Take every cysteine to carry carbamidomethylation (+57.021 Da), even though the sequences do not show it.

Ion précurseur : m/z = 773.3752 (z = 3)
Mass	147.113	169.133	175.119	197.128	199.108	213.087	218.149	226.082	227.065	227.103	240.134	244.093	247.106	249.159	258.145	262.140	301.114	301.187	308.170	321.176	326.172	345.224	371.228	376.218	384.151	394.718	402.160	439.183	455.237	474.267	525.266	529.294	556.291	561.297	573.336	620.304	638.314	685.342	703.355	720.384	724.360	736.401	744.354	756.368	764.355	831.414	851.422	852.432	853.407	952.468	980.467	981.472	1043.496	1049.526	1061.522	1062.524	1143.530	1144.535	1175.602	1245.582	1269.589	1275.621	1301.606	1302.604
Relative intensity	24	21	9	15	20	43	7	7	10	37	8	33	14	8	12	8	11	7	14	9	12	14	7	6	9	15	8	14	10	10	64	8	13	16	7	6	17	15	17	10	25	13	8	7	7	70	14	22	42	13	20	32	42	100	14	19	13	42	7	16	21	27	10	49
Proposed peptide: VAHFTFQPDPEPVEYGQTQK
Match confidence: 99%
Mods: none
Calculated mass: 2317.1015 Da
Precursor mass error: +1.0 ppm
Share of listed intensity explained: 59%
Observed mass: 2317.104 Da
Specificity: one end was not made by the enzyme
Peak assignments:
147.11,y1
169.13,int. PV-CO
197.13,int. PV
199.11,int. PE-CO
213.09,int. PD
227.10,int. PE
258.15,y2-NH3
308.17,b3
326.17,int. EPV
376.22,y3
439.18,int. PDPE
455.24,b4
525.27,y9++
556.29,b5
561.30,y5
638.31,y11++
685.34,b6-H2O
703.36,b6
724.36,y6
744.35,y13++
831.41,b7
853.41,y7
952.47,y8
1043.50,b9
1049.53,y9
1269.59,b11
1275.62,y11

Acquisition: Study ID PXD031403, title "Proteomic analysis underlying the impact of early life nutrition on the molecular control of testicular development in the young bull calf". This sample is of Bos taurus origin. Sample details: material: testes parenchyma. Proteolysis: trypsin. MS/MS on Q Exactive, fragmentation by HCD.